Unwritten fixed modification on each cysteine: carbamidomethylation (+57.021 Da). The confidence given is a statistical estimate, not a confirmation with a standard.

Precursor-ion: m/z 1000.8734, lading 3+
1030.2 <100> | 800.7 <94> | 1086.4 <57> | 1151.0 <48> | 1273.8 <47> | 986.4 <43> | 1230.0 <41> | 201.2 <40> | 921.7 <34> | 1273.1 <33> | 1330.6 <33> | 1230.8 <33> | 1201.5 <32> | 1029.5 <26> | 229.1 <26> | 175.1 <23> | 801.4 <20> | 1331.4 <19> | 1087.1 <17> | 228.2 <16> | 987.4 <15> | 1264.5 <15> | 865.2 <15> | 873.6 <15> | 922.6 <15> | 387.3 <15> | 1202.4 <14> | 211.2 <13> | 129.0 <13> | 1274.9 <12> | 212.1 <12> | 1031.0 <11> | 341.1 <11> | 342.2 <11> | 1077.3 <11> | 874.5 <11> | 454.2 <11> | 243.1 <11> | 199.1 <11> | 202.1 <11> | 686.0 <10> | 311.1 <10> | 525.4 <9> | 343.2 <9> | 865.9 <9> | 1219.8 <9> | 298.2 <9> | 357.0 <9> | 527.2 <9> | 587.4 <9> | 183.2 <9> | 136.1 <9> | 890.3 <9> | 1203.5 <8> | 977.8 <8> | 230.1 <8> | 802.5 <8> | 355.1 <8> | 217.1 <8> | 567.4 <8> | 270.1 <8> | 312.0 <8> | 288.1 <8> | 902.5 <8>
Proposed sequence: EVLNSGTELSEIEPNVFLRPFLEVIR
Confidence: 99%
Modifications: none
Theoretical neutral mass: 2999.5968 Da
Intensity explained: 51%
Protein: Golgi brefeldin A resistant guanine nucleotide exchange factor 1 (Gbf1, F1M8X9)
Position in protein: 48-73
Neutral mass: 2999.598 Da
Order taken from the database: E1-V2, L9-E11, P14-R19, P20-E23
Assignments:
175.1 → y1
288.1 → y2
387.3 → y3
873.6 → y7
800.7 → y13^2
865.2 → y14^2
921.7 → y15^2
1086.4 → y18^2
1151.0 → y19^2
1201.5 → y20^2
801.4 → y20^3
1230.0 → y21^2
1273.1 → y22^2
1330.6 → y23^2
229.1 → b2
270.1 → y2-18
1077.3 → y18-18^2
211.2 → b2-18
201.2 → a2
986.4 → y16^2 or b18^2
1029.5 → y8 or y17^2

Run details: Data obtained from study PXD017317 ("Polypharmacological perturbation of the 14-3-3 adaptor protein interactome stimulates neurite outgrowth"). The sample is from Rattus norvegicus. Protease used: trypsin. Acquisition was done on Orbitrap Fusion. Fragment masses are of low resolution, good to about 0.5 m/z.